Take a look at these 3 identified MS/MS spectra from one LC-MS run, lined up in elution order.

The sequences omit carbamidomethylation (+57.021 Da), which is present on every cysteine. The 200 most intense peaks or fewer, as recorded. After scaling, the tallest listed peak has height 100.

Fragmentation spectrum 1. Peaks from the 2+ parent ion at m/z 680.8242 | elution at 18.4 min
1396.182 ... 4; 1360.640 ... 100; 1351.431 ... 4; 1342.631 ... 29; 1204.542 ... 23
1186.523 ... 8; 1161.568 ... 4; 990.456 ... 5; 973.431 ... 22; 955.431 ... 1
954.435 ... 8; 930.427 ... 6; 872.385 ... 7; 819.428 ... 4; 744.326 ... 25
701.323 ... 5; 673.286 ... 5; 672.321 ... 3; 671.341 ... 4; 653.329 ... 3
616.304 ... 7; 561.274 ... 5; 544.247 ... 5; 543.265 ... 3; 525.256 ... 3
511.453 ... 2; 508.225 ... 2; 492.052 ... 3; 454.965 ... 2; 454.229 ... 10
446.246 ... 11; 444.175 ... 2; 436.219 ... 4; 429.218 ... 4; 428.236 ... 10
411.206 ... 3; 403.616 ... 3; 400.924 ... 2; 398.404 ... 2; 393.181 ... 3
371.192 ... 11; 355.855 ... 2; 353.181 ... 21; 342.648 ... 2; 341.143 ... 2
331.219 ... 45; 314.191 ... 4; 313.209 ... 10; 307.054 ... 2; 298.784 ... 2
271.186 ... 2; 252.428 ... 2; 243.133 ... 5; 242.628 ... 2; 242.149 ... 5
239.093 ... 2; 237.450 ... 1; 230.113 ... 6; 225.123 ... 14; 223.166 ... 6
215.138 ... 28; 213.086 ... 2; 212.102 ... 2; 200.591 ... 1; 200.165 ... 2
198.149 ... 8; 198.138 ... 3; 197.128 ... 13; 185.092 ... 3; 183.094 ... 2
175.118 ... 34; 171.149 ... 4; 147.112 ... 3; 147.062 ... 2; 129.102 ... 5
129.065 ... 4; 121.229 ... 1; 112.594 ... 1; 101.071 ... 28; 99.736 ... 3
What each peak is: y1 = 175.118 | y2 = 331.219 | y3 = 446.246 | y4 = 561.274 | y8 = 990.456 | y10++ = 616.304 | b2 = 243.133 | b3 = 371.192 | b6 = 671.341 | b10 = 1186.523 | y2-H2O = 313.209 | y2-NH3 = 314.191 | y3-H2O = 428.236 | y3-NH3 = 429.218 | y4-H2O = 543.265 | y4-NH3 = 544.247 | y5-NH3 = 673.286 | y6-NH3 = 744.326 | y7-NH3 = 872.385 | y8-NH3 = 973.431 | b2-H2O = 225.123 | b3-H2O = 353.181 | b4-H2O = 454.229 | b6-H2O = 653.329 | a2 = 215.138 | precursor = 1360.640 | internal-QT-H2O = 212.102 | internal-QT = 230.113 | internal-LQ = 242.149 | internal-QAED = 444.175 | Q immonium = 101.071
Candidates, best first:
1. ELQTQAEDDRR: confident
Modified residues: none; Bond coverage: 8 of 10

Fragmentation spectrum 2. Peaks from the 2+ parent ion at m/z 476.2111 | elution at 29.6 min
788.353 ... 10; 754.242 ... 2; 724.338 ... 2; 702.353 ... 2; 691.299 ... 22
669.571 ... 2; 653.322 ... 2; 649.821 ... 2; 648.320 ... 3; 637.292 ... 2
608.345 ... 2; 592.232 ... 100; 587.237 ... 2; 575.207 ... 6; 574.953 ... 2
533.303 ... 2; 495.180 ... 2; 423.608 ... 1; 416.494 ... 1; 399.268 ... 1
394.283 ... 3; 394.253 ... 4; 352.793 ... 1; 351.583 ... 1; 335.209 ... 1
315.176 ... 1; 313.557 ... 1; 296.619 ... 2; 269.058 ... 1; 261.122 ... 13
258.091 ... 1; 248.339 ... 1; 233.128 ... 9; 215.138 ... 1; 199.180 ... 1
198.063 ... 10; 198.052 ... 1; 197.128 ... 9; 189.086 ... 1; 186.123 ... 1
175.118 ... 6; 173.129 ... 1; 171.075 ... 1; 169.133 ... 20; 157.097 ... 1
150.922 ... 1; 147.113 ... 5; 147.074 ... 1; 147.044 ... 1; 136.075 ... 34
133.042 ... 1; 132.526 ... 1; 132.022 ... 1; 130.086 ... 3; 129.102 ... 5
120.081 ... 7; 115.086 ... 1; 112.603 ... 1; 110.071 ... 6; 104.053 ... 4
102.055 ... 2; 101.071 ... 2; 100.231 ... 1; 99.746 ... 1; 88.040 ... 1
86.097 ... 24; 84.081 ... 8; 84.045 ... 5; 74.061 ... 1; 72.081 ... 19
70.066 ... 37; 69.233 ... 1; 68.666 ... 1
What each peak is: y1 = 175.118 | y3 = 495.180 | y4 = 592.232 | y4++ = 296.619 | y5 = 691.299 | y6 = 788.353 | b2 = 261.122 | y4-NH3 = 575.207 | a2 = 233.128 | internal-PV-CO = 169.133 | internal-PV = 197.128 | internal-PC = 258.091 | P immonium = 70.066 | V immonium = 72.081 | C(cam) immonium = 133.042 | Y immonium = 136.075
Candidates, best first:
1. YPVPCCR: confident
Modified residues: only the fixed ones; Bond coverage: 5 of 6; Protein match: Tetraspanin, putative (G4LWW2)

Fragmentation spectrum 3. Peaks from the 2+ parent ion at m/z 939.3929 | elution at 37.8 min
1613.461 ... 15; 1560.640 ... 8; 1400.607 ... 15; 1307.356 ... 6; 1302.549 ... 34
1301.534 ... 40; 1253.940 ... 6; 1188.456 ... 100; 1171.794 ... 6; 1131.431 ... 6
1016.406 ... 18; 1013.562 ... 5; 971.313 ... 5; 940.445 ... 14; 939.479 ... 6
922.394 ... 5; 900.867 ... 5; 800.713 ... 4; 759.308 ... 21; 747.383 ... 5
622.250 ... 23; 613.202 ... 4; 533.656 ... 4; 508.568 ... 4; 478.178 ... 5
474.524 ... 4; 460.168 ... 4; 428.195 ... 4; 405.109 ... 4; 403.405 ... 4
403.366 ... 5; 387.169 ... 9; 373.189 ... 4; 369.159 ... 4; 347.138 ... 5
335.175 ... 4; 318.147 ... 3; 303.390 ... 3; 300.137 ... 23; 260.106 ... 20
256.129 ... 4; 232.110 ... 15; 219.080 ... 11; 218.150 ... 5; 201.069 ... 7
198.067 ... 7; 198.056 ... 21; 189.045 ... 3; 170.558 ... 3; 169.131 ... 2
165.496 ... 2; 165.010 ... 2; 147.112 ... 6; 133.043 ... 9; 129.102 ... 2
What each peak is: y1 = 147.112 | y2 = 218.150 | y5 = 622.250 | y6 = 759.308 | y8 = 1016.406 | y9 = 1131.431 | y10 = 1188.456 | y11 = 1301.534 | y12 = 1400.607 | y13 = 1560.640 | b2 = 219.080 | b3 = 318.147 | b4 = 478.178 | y1-H2O = 129.102 | b2-H2O = 201.069 | b3-H2O = 300.137 | b4-H2O = 460.168 | internal-VC-CO = 232.110 | internal-VC = 260.106 | internal-SVC = 347.138 | internal-CVL = 373.189 | internal-CDE = 405.109 | C(cam) immonium = 133.043 | y11 isotope = 1302.549
Candidates, best first:
1. MSVCVLGDEQHCDEAK: confident
Modified residues: only the fixed ones; Bond coverage: 11 of 15

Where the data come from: Sample organism: Schistosoma mansoni. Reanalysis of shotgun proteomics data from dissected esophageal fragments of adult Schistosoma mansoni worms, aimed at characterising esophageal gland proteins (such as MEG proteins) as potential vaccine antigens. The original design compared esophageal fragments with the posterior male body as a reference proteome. Conditions of this sample: material: esophageal fragment of adult worm; time: adult, 45 days after mouse infection. Enzymatic digestion was performed using trypsin. Spectra were acquired on Q Exactive HF.